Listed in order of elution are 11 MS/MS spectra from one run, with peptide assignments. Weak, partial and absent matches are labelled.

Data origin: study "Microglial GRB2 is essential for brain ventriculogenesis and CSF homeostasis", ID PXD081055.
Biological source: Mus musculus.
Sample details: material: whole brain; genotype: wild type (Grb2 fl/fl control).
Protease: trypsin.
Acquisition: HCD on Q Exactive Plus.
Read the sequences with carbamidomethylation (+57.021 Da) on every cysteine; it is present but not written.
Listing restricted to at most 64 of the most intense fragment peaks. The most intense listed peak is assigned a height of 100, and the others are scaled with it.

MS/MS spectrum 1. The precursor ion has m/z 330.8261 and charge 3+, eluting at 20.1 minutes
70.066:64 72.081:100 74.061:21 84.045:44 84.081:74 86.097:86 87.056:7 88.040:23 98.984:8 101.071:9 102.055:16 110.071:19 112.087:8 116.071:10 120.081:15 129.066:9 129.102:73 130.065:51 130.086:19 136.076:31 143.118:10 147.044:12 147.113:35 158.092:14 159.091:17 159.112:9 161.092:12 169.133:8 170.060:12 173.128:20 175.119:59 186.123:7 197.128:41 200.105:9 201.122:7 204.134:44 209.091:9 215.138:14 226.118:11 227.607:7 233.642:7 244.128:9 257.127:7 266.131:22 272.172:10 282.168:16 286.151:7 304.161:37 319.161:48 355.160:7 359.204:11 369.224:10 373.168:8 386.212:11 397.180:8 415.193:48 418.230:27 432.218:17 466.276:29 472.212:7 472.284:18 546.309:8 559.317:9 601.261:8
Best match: DKEWQER
Confidence: fair, 75%
Lower-ranked matches: something else - speculative, 25%
Explained peaks: 84.045 -> immonium E-H2O, 84.081 -> immonium K-NH3, 88.040 -> a1, 101.071 -> immonium Q, 102.055 -> immonium E, 112.087 -> immonium R-NH3, 158.092 -> y1-NH3, 159.091 -> immonium W, 175.119 -> y1, 226.118 -> b2-H2O, 244.128 -> b2, 286.151 -> y2-H2O, 304.161 -> y2, 355.160 -> b3-H2O, 373.168 -> b3, 415.193 -> y3-NH3, 432.218 -> y3, 601.261 -> y4-NH3

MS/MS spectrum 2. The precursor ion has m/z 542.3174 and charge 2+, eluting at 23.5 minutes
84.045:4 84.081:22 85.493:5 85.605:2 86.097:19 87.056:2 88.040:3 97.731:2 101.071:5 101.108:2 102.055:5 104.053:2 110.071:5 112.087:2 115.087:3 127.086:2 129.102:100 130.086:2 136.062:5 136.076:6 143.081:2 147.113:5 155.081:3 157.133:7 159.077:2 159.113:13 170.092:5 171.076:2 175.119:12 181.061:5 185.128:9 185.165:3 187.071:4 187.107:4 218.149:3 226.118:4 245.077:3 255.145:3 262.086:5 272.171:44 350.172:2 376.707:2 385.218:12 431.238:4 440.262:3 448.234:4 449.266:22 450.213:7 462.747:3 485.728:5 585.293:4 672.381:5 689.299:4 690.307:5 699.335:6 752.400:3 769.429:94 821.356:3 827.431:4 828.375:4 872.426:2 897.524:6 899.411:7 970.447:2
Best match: SVKPQLAQGR
Confidence: firm, 98%
Molecular formula: C46H82N16O14
Explained peaks: 84.045 -> immonium Q-NH3, 84.081 -> immonium K-NH3, 86.097 -> immonium L/I, 101.071 -> immonium Q, 101.108 -> immonium K, 112.087 -> immonium R-NH3, 159.113 -> a2, 175.119 -> y1, 187.107 -> b2, 376.707 -> y7-NH3++, 385.218 -> y7++, 431.238 -> y4, 449.266 -> y8++, 672.381 -> y6, 752.400 -> y7-NH3, 769.429 -> y7, 897.524 -> y8

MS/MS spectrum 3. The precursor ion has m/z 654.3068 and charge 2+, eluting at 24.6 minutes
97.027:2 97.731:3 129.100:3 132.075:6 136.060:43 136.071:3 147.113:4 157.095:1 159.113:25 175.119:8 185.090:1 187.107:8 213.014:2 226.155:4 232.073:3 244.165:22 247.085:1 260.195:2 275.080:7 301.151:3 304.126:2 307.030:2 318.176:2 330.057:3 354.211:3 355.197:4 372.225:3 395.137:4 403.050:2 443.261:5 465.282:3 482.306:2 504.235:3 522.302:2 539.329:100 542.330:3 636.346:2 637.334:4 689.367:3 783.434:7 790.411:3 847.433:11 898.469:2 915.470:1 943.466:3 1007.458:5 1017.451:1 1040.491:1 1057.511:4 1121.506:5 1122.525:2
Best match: SVNCGTM(+15.99)VAQPK
Confidence: firm, 99%
Molecular formula: C52H90N16O19S2
Explained peaks: 129.100 -> y1-H2O, 147.113 -> y1, 159.113 -> a2, 187.107 -> b2, 226.155 -> y2-H2O, 244.165 -> y2, 301.151 -> b3, 354.211 -> y3-H2O, 355.197 -> y3-NH3, 372.225 -> y3, 443.261 -> y4, 504.235 -> y9++, 542.330 -> y5, 689.367 -> y6, 783.434 -> y8-CH4SO, 790.411 -> y7, 847.433 -> y8, 943.466 -> y9-CH4SO, 1007.458 -> y9, 1057.511 -> y10-CH4SO, 1121.506 -> y10

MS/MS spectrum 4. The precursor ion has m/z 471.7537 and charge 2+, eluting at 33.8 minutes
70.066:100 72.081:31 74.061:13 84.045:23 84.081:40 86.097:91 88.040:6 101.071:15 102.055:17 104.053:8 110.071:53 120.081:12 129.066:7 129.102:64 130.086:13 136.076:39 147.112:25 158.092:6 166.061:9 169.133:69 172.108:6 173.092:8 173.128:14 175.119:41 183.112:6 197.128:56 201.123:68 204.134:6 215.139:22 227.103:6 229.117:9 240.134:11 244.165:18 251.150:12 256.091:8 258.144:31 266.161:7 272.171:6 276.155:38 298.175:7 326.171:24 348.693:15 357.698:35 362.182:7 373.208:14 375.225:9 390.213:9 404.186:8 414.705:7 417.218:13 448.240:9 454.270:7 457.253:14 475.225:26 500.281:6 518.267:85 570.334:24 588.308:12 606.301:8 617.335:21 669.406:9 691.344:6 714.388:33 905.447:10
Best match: DIPVTGANR
Confidence: firm, 99%
Molecular formula: C39H67N13O14
Explained peaks: 70.066 -> immonium P, 72.081 -> immonium V, 74.061 -> immonium T, 86.097 -> immonium L/I, 88.040 -> a1, 101.071 -> int. GA-CO, 129.066 -> int. GA, 158.092 -> y1-NH3, 169.133 -> int. PV-CO, 175.119 -> y1, 197.128 -> int. PV, 201.123 -> a2, 229.117 -> b2, 240.134 -> int. VTG-H2O, 258.144 -> int. VTG, 298.175 -> a3, 326.171 -> b3, 348.693 -> y7-H2O++, 357.698 -> y7++, 417.218 -> y4, 518.267 -> y5, 617.335 -> y6, 714.388 -> y7

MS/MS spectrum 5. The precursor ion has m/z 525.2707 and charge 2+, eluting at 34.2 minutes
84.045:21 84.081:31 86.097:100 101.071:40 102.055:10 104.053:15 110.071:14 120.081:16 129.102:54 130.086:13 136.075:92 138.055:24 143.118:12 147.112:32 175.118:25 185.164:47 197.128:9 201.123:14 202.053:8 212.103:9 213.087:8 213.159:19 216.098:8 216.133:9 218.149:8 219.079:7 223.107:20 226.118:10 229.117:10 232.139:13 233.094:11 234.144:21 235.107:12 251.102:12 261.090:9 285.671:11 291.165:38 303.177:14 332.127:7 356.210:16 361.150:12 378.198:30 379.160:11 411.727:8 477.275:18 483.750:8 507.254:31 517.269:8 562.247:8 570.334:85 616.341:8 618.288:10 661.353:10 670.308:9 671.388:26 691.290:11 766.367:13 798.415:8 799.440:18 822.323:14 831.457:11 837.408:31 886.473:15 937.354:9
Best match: YSQTPQIGR
Confidence: firm, 99%
Molecular formula: C45H72N14O15
Explained peaks: 84.045 -> immonium Q-NH3, 86.097 -> immonium L/I, 101.071 -> immonium Q, 136.075 -> immonium Y, 175.118 -> y1, 223.107 -> a2, 232.139 -> y2, 233.094 -> b2-H2O, 251.102 -> b2, 285.671 -> y5++, 361.150 -> b3-H2O, 379.160 -> b3, 570.334 -> y5, 671.388 -> y6, 799.440 -> y7, 886.473 -> y8

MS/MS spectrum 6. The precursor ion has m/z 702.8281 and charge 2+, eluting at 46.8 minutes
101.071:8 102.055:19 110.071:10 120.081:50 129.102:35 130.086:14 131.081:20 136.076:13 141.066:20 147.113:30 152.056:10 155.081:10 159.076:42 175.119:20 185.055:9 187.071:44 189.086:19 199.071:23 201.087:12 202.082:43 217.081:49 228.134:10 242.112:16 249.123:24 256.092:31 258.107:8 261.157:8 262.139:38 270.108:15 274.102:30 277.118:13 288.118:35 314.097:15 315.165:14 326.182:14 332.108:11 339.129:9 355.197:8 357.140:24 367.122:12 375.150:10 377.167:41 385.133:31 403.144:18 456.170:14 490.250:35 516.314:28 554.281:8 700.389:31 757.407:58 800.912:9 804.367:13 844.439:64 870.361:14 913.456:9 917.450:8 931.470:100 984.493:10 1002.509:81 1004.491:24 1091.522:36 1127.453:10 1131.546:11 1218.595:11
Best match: ADSEASSGPLLDDK
Confidence: firm, 99%
Molecular formula: C57H93N15O26
Explained peaks: 102.055 -> immonium E, 129.102 -> y1-H2O, 130.086 -> y1-NH3, 147.113 -> y1, 155.081 -> int. GP, 159.076 -> a2, 187.071 -> b2, 189.086 -> int. SE-CO, 199.071 -> int. SE-H2O, 201.087 -> int. EA, 217.081 -> int. SE, 242.112 -> int. SGP, 256.092 -> b3-H2O, 262.139 -> y2, 270.108 -> int. SEA-H2O, 274.102 -> b3, 288.118 -> int. SEA, 314.097 -> int. DSE-H2O, 332.108 -> int. DSE, 355.197 -> int. SGPL, 375.150 -> a4, 377.167 -> y3, 385.133 -> b4-H2O, 403.144 -> b4, 456.170 -> b5-H2O, 490.250 -> y4, 554.281 -> int. PLLDD, 700.389 -> y6, 757.407 -> y7, 844.439 -> y8, 913.456 -> y9-H2O, 931.470 -> y9, 984.493 -> y10-H2O, 1002.509 -> y10, 1131.546 -> y11
Probable co-eluting peptide: SNISSLDEQEGVK/2 at m/z 703.35, with 202.082 -> b2, 315.165 -> b3, 804.367 -> y7, 917.450 -> y8, 1004.491 -> y9, 1091.522 -> y10

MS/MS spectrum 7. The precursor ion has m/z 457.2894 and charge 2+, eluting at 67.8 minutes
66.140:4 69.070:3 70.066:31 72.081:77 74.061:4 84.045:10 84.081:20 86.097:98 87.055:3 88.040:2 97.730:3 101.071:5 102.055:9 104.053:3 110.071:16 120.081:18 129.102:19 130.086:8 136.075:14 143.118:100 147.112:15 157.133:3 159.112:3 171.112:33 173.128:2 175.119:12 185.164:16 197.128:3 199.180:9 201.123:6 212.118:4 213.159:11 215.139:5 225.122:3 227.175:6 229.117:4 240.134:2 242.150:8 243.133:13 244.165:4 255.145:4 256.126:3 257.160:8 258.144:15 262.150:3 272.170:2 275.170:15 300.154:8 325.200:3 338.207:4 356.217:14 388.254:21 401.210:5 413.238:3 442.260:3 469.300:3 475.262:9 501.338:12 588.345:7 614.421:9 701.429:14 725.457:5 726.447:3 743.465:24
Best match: AVELIIQK
Confidence: firm, 99%
Molecular formula: C42H76N10O12
Explained peaks: 72.081 -> immonium V, 84.045 -> immonium E-H2O, 84.081 -> immonium K-NH3, 86.097 -> immonium L/I, 101.071 -> immonium Q, 102.055 -> immonium E, 129.102 -> y1-H2O, 130.086 -> y1-NH3, 143.118 -> a2, 147.112 -> y1, 171.112 -> b2, 199.180 -> int. LI-CO, 201.123 -> int. VE-CO, 215.139 -> int. EL-CO, 225.122 -> int. EL-H2O, 227.175 -> int. LI, 229.117 -> int. VE, 242.150 -> int. IQ, 243.133 -> int. EL, 257.160 -> y2-H2O, 258.144 -> y2-NH3, 275.170 -> y2, 300.154 -> b3, 338.207 -> int. ELI-H2O, 356.217 -> int. ELI, 388.254 -> y3, 413.238 -> b4, 469.300 -> int. ELII, 501.338 -> y4, 614.421 -> y5, 725.457 -> y6-H2O, 743.465 -> y6

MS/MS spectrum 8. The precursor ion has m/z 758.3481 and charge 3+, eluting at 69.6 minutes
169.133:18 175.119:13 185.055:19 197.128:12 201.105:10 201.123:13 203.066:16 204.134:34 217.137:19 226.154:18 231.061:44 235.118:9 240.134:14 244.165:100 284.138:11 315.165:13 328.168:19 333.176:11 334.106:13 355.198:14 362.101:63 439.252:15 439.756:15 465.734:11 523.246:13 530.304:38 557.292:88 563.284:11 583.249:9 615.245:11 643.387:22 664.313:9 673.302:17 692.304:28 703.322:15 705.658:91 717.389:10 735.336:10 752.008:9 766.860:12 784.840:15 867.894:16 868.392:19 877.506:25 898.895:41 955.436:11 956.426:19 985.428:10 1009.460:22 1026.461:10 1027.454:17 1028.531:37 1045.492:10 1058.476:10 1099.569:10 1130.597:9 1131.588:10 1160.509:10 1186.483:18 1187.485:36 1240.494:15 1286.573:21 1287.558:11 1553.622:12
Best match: GTPPWSDGLTTDDSERPQEGK
Confidence: good, 90%
Molecular formula: C95H145N27O38
Explained peaks: 204.134 -> y2, 315.165 -> y3-H2O, 333.176 -> y3, 465.734 -> y8++, 523.246 -> y9++, 673.302 -> y12-NH3++, 705.658 -> y19+++, 766.860 -> y14++, 867.894 -> y16++, 868.392 -> y16++ isotope, 1009.460 -> y18++, 1026.461 -> b19-H2O++, 1045.492 -> y9, 1160.509 -> y10

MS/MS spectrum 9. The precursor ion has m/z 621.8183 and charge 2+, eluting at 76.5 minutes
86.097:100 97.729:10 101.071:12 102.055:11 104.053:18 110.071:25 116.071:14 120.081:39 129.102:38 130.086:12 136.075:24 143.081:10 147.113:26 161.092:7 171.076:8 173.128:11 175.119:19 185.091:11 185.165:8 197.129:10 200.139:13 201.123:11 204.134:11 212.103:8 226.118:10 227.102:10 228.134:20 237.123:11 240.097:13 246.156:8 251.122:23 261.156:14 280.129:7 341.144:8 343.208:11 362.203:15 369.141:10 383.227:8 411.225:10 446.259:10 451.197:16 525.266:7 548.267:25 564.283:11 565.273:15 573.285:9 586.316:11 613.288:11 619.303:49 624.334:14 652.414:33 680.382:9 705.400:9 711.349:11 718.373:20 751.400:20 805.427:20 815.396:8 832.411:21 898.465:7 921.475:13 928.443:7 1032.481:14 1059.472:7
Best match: (-17.03)-QSVLNVAGETGGK
Confidence: firm, 99%
Molecular formula: C52H87N15O20
Explained peaks: 86.097 -> immonium L/I, 101.071 -> immonium Q, 102.055 -> immonium E, 129.102 -> y1-H2O, 130.086 -> y1-NH3, 147.113 -> y1, 171.076 -> a2, 204.134 -> y2, 228.134 -> int. VAG, 261.156 -> y3, 280.129 -> b3-H2O, 362.203 -> y4, 383.227 -> a4, 411.225 -> b4, 525.266 -> b5, 548.267 -> y6, 619.303 -> y7, 624.334 -> b6, 718.373 -> y8, 815.396 -> y9-NH3, 832.411 -> y9

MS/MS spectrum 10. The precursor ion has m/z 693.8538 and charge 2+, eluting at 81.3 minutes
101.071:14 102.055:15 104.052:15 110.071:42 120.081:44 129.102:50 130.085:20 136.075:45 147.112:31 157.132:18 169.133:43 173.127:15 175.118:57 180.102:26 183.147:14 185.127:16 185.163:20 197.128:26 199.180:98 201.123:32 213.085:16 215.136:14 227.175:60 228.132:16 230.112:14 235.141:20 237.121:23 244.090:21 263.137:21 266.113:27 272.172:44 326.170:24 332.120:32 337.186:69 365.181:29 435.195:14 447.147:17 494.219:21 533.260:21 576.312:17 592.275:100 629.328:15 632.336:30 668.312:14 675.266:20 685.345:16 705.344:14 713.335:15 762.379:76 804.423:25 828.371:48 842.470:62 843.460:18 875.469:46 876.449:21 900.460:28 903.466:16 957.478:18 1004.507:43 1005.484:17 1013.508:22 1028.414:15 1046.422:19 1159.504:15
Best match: EGPVEIGLPCSTK
Confidence: firm, 99%
Molecular formula: C59H99N15O21S
Explained peaks: 102.055 -> a1, 129.102 -> y1-H2O, 130.085 -> y1-NH3, 147.112 -> y1, 266.113 -> b3-H2O, 326.170 -> int. PVE, 365.181 -> b4-H2O, 494.219 -> b5-H2O, 592.275 -> y5, 629.328 -> y12++, 762.379 -> y7, 875.469 -> y8, 1004.507 -> y9

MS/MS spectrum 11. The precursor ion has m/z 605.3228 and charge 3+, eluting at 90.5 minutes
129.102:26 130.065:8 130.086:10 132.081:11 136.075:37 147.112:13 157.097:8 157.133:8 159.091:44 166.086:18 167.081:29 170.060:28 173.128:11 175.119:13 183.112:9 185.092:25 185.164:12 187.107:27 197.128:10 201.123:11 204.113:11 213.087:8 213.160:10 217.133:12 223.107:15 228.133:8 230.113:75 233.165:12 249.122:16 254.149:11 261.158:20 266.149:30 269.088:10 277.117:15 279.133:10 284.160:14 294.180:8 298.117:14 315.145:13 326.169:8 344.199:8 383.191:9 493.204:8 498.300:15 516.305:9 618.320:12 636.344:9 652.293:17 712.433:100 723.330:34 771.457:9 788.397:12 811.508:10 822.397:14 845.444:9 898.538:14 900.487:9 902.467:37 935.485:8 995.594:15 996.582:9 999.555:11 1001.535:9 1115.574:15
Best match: WQVTAINVGNINNDKK
Confidence: good, 90%
Molecular formula: C79H128N24O25
Explained peaks: 129.102 -> y1-H2O, 130.086 -> y1-NH3, 147.112 -> y1, 159.091 -> immonium W, 187.107 -> y3-NH3++, 298.117 -> b2-NH3, 315.145 -> b2, 618.320 -> y5, 845.444 -> y7, 902.467 -> y8, 1001.535 -> y9, 1115.574 -> y10
Probable co-eluting peptide: EFLVAGGEDFK/2 at m/z 606.30, with 277.117 -> b2, 294.180 -> y2, 652.293 -> y6, 723.330 -> y7, 822.397 -> y8, 935.485 -> y9